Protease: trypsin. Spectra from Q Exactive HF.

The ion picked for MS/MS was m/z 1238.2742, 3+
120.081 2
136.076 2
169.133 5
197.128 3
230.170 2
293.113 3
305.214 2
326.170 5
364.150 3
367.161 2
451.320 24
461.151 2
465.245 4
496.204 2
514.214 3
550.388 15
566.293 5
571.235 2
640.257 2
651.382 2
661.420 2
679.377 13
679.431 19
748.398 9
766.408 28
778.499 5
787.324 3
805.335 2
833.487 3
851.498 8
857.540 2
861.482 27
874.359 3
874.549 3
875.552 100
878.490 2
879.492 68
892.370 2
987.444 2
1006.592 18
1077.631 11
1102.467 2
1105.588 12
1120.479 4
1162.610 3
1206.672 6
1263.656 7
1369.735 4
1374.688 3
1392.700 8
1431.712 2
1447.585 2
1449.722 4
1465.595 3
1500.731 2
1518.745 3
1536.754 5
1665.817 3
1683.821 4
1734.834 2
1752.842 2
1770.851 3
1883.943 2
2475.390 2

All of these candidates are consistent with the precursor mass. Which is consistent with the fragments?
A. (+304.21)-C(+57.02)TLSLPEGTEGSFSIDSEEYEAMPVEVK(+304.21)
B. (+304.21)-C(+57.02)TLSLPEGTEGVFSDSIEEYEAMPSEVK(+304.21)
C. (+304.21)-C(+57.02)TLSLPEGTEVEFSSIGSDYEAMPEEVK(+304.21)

Pick A, (+304.21)-C(+57.02)TLSLPEGTEGSFSIDSEEYEAMPVEVK(+304.21).

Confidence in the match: 99%
Explained peaks:
  120.081 imm(F)
  136.076 imm(Y)
  169.133 internal PV-CO
  197.128 internal PV
  293.113 internal EY
  305.214 intact tag
  326.170 internal PVE
  364.150 internal YEA
  451.320 y1
  461.151 internal DSEE
  465.245 b1
  514.214 internal PEGTE
  550.388 y2
  566.293 b2
  571.235 internal PEGTEG
  651.382 a3
  661.420 y3-H2O
  679.377 b3
  679.431 y3
  748.398 b4-H2O
  766.408 b4
  778.499 y4
  851.498 a5
  857.540 y5-H2O
  861.482 b5-H2O
  875.552 y5
  879.492 b5
  1006.592 y6
  1077.631 y7
  1105.588 b7
  1162.610 b8
  1206.672 y8
  1263.656 b9
  1369.735 y9
  1374.688 b10-H2O
  1392.700 b10
  1431.712 b11-H2O
  1449.722 b11
  1518.745 b12-H2O
  1536.754 b12
  1665.817 b13-H2O
  1683.821 b13
  1752.842 b14-H2O
  1770.851 b14
  1883.943 b15